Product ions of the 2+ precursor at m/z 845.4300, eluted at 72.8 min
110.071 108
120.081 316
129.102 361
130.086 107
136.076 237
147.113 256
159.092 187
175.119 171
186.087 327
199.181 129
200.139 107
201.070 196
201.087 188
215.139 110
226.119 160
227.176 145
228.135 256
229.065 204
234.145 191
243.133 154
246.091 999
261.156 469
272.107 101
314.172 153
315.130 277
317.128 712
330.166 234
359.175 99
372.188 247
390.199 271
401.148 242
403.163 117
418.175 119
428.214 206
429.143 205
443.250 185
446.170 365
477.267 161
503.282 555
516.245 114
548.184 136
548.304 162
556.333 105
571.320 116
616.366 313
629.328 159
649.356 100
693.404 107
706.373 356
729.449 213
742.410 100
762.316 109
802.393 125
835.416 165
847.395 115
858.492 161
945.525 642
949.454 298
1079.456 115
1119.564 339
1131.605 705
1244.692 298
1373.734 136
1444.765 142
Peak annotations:
b2: 246.091
b3: 317.128
y9: 1131.605
y8: 945.525
y4: 503.282
y2: 261.156
b4: 446.170
y1-H2O: 129.102
internal NA: 186.087
y5: 616.366
y10: 1244.692
internal NAE: 315.130
y3: 390.199
y1: 147.113
y3-H2O: 372.188
internal SEL: 330.166
y6: 729.449
internal NAEL: 428.214
b4-NH3: 429.143
b2-NH3: 229.065
internal AE: 201.087
imm(W): 159.092
internal SELL: 443.250
y7: 858.492
internal EL: 243.133
internal AEL: 314.172
internal LL: 227.176
y12: 1444.765
y11: 1373.734
internal LL-CO: 199.181
a4: 418.175
internal WSE: 403.163
internal ELWS: 516.245
internal EL-CO: 215.139
y1-NH3: 130.086
Putative peptide: MNAELWSELLLENK 99%
Modified residues: none
Elemental formula: C75H120N18O24S
Monoisotopic mass: 1688.8444 Da
Precursor mass error: +0.6 ppm
Share of listed intensity explained: 67%
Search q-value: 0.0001
Precursor neutral mass: 1688.845 Da

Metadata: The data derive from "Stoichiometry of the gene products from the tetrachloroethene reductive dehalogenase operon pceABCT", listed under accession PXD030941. The biological source of the sample is Dehalobacter restrictus. Digested with trypsin. Acquisition: HCD on Orbitrap Exploris 480.